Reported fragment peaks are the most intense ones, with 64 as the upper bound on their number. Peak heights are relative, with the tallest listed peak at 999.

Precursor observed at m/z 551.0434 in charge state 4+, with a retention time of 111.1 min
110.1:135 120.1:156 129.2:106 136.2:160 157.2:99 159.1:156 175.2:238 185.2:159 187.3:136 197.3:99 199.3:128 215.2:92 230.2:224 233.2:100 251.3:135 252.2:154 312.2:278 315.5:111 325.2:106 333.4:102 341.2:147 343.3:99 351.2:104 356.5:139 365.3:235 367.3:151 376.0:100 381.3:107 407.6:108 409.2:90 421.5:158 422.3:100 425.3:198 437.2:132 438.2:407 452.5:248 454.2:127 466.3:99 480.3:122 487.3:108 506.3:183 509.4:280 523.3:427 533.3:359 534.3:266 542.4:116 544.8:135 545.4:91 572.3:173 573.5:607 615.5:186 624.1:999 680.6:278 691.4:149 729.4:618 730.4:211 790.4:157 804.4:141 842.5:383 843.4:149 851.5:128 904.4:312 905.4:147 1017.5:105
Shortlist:
#1 M(+15.99)LKPNELITGALNW(+31.99)FLHR (strong, 90%)
Mods: oxidation on M1 and dioxidation on W14
Calculated mass: 2200.1463 Da
Share of listed intensity explained: 47%
Protein match: Uncharacterized protein (SPN3US_0208, G5DEV1)
Protein positions: 111-128
Fragment assignments: 175.2 y1 +R; 312.2 y2 +H; 425.3 y3 +L; 572.3 y4 +F; 790.4 y5 +W(+31.99); 904.4 y6 +N; 1017.5 y7 +L; 509.4 y7(2+); 544.8 y8(2+) +A; 573.5 y9(2+) +G; 624.1 y10(2+) +T; 680.6 y11(2+) +I; 729.4 b6; 365.3 b6(2+); 842.5 b7 +L; 233.2 a2; 110.1 Imm-H; 120.1 Imm-F; 730.4 b6 13C; 843.4 b7 13C; 905.4 y6 13C

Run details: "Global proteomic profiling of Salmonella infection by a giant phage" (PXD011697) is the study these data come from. Organism of origin: Salmonella phage SPN3US. Conditions of this sample: material: cells; medium: M9CA medium with glucose. Proteins were cut into peptides with trypsin. Acquired on Orbitrap Fusion Lumos. Low-resolution MS/MS; allow 0.5 m/z on fragment masses.